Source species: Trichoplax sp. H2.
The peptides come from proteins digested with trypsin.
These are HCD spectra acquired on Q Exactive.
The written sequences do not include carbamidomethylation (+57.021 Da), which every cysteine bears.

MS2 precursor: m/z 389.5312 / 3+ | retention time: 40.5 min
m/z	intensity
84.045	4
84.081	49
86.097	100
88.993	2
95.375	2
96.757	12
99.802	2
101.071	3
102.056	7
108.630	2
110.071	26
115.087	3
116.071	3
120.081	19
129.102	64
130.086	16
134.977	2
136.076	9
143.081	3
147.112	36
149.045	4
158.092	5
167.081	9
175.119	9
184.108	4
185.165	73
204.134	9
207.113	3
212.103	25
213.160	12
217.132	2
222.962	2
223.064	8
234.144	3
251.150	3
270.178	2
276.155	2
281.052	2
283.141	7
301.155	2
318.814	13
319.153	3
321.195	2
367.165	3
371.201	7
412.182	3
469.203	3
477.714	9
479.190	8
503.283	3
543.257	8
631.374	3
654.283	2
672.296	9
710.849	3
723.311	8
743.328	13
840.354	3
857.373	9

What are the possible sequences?
1) LVPNAEGDHSK (confident)

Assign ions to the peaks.
84.045,immonium E-H2O
84.081,immonium K-NH3
86.097,immonium L/I
102.056,immonium E
110.071,immonium H
129.102,y1-H2O
130.086,y1-NH3
147.112,y1
184.108,int(PN-CO)
185.165,a2
212.103,int(PN)
213.160,b2
234.144,y2
283.141,int(PNA)
318.814,y9^3+
371.201,y3
412.182,int(PNAE)
469.203,y4-NH3
477.714,y9^2+
543.257,y5
654.283,y6-H2O
672.296,y6
743.328,y7
840.354,y8-NH3
857.373,y8